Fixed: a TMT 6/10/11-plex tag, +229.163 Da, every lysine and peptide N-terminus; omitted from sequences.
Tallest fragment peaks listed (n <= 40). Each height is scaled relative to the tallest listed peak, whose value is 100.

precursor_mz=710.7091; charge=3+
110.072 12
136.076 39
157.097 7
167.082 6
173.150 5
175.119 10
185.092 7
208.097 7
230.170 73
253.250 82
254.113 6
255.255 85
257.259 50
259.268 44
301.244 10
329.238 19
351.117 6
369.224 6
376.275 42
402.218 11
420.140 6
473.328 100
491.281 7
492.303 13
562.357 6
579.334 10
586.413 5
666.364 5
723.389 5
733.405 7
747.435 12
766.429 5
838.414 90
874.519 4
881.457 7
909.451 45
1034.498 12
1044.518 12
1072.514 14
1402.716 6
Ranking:
  VYSSGDAYPSSSNLPK [0.99]
Monoisotopic mass: 2129.1046 Da
Precursor mass error: +0.4 ppm
Bond coverage: 12 of 15
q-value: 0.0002
From protein: tripeptidyl-peptidase II (KIW84_012936, A0A9D5BIU3)
Taxon: Pisum sativum
Precursor neutral mass: 2129.105 Da
Residues whose order the peaks leave open: P9-S10, S11-N13
Peak annotations:
| m/z | ion |
|---|---|
| 473.328 | y2 |
| 838.414 | b6 |
| 230.170 | intact tag |
| 909.451 | b7 |
| 376.275 | y1 |
| 136.076 | Imm-Y |
| 329.238 | b1 |
| 1072.514 | b8 |
| 492.303 | b2 |
| 1044.518 | a8 |
| 579.334 | b3 |
| 301.244 | a1 |
| 157.097 | internal PS-CO |
| 881.457 | a7 |
| 185.092 | internal PS |
| 167.082 | internal PS-H2O |
| 666.364 | b4 |
| 723.389 | b5 |
| 586.413 | y3 |
| 874.519 | y6 |

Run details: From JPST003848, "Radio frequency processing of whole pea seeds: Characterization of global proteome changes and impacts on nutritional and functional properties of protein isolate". The analysed material came from Lathyrus oleraceus subsp. oleraceus. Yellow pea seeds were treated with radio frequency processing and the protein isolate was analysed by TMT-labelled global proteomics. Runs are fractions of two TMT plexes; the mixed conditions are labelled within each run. Recorded for this sample: material: seed protein isolate. Digestion of the proteins employed trypsin. The mass spectrometer used for acquisition was Q Exactive.